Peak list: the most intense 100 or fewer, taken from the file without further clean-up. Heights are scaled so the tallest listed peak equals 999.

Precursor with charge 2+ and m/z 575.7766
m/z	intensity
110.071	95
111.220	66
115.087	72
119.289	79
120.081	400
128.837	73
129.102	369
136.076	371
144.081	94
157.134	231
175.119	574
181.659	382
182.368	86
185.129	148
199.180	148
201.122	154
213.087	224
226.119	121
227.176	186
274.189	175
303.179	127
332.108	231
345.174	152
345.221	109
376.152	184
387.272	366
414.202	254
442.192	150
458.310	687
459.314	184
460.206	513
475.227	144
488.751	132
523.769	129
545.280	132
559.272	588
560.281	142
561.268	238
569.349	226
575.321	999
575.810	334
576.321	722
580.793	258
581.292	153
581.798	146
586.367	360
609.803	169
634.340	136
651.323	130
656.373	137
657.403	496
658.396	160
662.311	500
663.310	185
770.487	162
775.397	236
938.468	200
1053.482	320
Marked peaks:
y1	175.119
y2	303.179
y4	561.268
y5	662.311
y6	775.397
y7	938.468
y8	1053.482
b2	213.087
b3	376.152
imm(Y)	136.076
y5 M+1	663.310
Plausible peptides:
* PDYLTEEQR | 90%
PTMs: none | Calculated mass: 1149.5302 Da | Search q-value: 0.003 | From protein: Isocitrate dehydrogenase [NADP] 2 (icd-2, O53611) | Location: 55-63 | Observed mass: 1149.539 Da | Residues the ladder does not order: none

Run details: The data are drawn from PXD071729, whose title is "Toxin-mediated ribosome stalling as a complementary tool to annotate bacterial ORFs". Taxonomy: Mycobacterium tuberculosis H37Rv. Digestion of the proteins employed trypsin. Spectra were acquired on Orbitrap Eclipse.